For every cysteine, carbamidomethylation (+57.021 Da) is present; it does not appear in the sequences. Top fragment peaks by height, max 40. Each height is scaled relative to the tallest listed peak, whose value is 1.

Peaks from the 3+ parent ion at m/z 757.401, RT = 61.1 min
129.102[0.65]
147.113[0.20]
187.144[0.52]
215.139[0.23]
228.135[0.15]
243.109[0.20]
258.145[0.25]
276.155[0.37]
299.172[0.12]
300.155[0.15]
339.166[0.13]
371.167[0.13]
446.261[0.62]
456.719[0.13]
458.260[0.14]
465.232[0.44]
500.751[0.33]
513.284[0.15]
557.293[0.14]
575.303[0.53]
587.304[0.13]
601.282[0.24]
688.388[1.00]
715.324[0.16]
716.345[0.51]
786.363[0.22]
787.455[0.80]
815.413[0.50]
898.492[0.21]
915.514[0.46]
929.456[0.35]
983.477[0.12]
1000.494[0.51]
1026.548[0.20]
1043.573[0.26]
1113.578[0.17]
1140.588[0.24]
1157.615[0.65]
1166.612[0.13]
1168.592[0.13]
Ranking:
1) TLKDEEVNALNQQVLEGIEK (confidence 99%)
Mods: none | Chemical formula: C97H164N26O36 | Explained intensity: 91% | Bonds covered: 16 of 19 | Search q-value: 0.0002
Identified fragments: y1 147.113, y2 276.155, y4 446.261, y5 575.303, y6 688.388, y7 787.455, y8 915.514, y9 1043.573, y10 1157.615, b2 215.139, b4 458.260, b5 587.304, b6 716.345, b7 815.413, b8 929.456, b8^2 465.232, b9 1000.494, b9^2 500.751, b10 1113.578, b10^2 557.293, y1-H2O 129.102, y2-H2O 258.145, y8-NH3 898.492, y9-NH3 1026.548, y9-H2O^2 513.284, y10-NH3 1140.588, b8-NH3^2 456.719, a2 187.144, internal-LN 228.135, internal-NQ 243.109, internal-NAL 299.172, internal-LEG 300.155, internal-NQQ 371.167

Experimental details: Digest: trypsin. Peptides were fragmented with HCD and the spectra were recorded on Orbitrap Exploris 480.